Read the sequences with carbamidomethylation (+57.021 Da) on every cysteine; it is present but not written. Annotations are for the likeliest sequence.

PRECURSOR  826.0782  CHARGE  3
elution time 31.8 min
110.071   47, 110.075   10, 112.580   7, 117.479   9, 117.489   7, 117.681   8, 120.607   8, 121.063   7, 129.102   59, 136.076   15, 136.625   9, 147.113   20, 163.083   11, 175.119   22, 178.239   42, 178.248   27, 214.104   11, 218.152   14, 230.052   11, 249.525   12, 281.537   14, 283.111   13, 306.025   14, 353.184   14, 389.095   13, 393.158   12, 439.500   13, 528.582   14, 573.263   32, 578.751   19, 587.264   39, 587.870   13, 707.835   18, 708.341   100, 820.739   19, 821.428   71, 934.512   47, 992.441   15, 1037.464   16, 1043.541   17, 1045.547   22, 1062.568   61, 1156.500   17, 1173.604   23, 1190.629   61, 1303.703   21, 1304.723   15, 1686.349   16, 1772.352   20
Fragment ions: 110.071: immonium H | 136.076: immonium Y | 175.119: y1 | 578.751: b13-NH3^2+ | 587.264: b13^2+ | 707.835: b15^2+ | 708.341: y6 | 821.428: y7 | 934.512: y8 | 1045.547: y9-NH3 | 1062.568: y9 | 1156.500: b13-NH3 | 1173.604: y10-NH3 | 1190.629: y10 | 1303.703: y11
First choice: ANGSNGGHNGLGHIQQLIGQNYAR [strong]
Mods: none; Monoisotopic mass: 2475.2116 Da; Backbone bonds with an ion: 7 of 23; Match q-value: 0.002; Taxon: Prevotella intermedia; Residues the ladder does not order: A1-H13, G19-A23

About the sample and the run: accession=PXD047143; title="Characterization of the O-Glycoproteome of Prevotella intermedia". Organism: Prevotella intermedia ATCC 25611 = DSM 20706. Recorded for this sample: strain: ATCC 25611. The protein sample was treated with trypsin for digestion. Acquisition details: instrument Orbitrap Fusion Lumos, fragmentation HCD.